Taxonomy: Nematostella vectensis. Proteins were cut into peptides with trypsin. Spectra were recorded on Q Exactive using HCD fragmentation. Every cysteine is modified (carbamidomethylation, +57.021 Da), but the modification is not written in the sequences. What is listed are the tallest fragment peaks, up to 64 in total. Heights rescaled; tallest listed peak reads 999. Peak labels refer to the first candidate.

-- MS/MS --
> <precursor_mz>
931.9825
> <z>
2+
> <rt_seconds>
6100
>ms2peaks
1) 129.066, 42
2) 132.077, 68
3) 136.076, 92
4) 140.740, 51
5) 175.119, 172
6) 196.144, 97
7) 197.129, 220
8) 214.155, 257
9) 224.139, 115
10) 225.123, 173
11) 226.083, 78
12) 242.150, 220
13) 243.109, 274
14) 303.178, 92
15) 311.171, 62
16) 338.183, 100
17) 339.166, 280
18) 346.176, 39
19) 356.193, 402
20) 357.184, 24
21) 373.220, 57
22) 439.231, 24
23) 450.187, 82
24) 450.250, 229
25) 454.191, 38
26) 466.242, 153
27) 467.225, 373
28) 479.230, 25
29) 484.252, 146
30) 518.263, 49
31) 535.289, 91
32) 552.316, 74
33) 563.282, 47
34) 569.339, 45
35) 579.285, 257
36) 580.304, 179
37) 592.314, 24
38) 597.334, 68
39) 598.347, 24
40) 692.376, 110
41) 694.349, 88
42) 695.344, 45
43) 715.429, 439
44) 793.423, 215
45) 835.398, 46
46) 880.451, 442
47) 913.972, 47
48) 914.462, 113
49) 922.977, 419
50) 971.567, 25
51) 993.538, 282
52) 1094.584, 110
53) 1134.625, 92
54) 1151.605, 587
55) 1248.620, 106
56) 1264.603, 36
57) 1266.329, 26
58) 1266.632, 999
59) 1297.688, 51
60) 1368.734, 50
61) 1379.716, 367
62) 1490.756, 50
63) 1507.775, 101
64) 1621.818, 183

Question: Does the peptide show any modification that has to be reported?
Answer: No, none.

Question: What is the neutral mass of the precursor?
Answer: 1861.950 Da = 2 × (m/z − 1.00728).

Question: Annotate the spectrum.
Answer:
m/z 175.119: y(1)
m/z 303.178: y(2)
m/z 450.250: y(3)
m/z 579.285: y(4)
m/z 692.376: y(5)
m/z 793.423: y(6)
m/z 880.451: y(7)
m/z 993.538: y(8)
m/z 1094.584: y(9)
m/z 1151.605: y(10)
m/z 1266.632: y(11)
m/z 1379.716: y(12)
m/z 1507.775: y(13)
m/z 1621.818: y(14)
m/z 242.150: b(2)
m/z 356.193: b(3)
m/z 484.252: b(4)
m/z 597.334: b(5)
m/z 1248.620: y(11)-H2O
m/z 1490.756: y(13)-NH3
m/z 224.139: b(2)-H2O
m/z 225.123: b(2)-NH3
m/z 338.183: b(3)-H2O
m/z 339.166: b(3)-NH3
m/z 466.242: b(4)-H2O
m/z 467.225: b(4)-NH3
m/z 580.304: b(5)-NH3
m/z 694.349: b(6)-H2O
m/z 214.155: a(2)
m/z 569.339: a(5)
m/z 922.977: parent-H2O²⁺
m/z 243.109: int. NQ
m/z 518.263: int. IEFQ

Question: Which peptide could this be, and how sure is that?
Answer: QLNQIDGTLSTIEFQR
Confidence in the match: 99%